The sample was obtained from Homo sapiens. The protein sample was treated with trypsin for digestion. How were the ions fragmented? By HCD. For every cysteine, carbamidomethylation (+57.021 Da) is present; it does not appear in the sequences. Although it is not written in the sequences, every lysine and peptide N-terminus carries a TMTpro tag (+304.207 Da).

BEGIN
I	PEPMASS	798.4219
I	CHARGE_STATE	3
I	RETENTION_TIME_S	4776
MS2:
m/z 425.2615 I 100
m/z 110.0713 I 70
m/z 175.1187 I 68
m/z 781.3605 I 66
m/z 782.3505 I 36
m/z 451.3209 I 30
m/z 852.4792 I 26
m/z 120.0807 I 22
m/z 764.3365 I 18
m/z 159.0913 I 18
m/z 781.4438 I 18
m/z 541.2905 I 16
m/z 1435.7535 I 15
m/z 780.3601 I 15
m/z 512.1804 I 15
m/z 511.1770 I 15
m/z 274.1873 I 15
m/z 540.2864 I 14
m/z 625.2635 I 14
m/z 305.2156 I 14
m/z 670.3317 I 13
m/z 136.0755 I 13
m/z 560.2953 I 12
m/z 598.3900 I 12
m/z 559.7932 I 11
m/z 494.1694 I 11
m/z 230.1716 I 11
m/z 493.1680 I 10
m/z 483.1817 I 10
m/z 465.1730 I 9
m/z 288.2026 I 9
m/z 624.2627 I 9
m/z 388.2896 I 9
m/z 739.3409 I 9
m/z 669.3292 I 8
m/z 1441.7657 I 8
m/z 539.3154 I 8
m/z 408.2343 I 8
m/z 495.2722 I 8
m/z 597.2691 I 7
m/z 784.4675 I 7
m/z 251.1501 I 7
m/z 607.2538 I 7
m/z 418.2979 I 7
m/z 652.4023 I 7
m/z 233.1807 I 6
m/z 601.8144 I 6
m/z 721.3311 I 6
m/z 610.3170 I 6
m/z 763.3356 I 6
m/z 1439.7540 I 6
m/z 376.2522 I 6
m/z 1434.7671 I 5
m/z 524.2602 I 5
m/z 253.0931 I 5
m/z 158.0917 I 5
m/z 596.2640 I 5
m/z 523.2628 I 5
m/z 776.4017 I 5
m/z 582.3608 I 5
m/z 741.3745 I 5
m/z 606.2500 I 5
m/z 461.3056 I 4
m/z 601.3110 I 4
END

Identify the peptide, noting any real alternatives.
  AYLEAHETFNEWFK | high

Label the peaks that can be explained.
{"y1": 451.3209, "y2": 598.3900, "y3": 784.4675, "b1": 376.2522, "b2": 539.3154, "b3": 652.4023, "b4": 781.4438, "b5": 852.4792, "b6^2": 495.2722, "b7^2": 559.7932, "b8^2": 610.3170, "b8-H2O^2": 601.3110, "imm(H)": 110.0713, "imm(F)": 120.0807, "imm(Y)": 136.0755, "imm(W)": 159.0913, "tag ion": 305.2156, "b7^2 M+1": 560.2953, "b8-H2O^2 M+1": 601.8144}

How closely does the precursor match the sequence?
theoretical_mz=798.4189; error=+3.8 ppm.

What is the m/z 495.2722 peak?
m/z 495.2722, ion b6^2, the first 6 residues (AYLEAH), charge 2+.

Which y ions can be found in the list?
y1, y2 and y3.